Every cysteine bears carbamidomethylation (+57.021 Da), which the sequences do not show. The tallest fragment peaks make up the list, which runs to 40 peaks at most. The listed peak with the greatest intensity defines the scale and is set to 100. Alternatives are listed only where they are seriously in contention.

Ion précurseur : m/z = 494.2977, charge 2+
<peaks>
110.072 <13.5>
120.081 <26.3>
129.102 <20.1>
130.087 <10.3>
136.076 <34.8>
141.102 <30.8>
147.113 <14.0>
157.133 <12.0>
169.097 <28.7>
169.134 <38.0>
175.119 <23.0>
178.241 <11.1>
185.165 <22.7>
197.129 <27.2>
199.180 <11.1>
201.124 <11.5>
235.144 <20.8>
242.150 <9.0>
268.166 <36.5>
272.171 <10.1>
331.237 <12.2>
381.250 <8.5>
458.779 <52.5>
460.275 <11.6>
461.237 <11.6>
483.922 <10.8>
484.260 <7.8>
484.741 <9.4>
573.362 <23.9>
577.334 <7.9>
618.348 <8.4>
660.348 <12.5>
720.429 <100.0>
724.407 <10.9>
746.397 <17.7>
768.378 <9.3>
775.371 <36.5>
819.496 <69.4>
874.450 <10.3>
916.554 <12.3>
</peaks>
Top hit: APVFLEALK
P(correct): 99%
Elemental formula: C48H78N10O12 | Mass error: +0.8 ppm | Matched intensity: 61% | Bond coverage: 7 of 8 | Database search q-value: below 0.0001 | Observed mass: 986.581 Da | Order not shown by the fragments: A7-L8
Ion assignments: 120.081 imm. F, 129.102 y(1)-H2O, 130.087 y(1)-NH3, 141.102 a(2), 147.113 y(1), 169.097 b(2), 169.134 internal-PV-CO, 197.129 internal-PV, 268.166 b(3), 331.237 y(3), 458.779 y(8)++, 460.275 y(4), 461.237 internal-FLEA, 573.362 y(5), 720.429 y(6), 819.496 y(7), 916.554 y(8)

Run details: Source species: Moorella thermoacetica ATCC 39073. Recorded for this sample: strain: ATCC 39073. The protein sample was treated with trypsin for digestion. Instrument used: Orbitrap Fusion Lumos. Fragmentation used: HCD.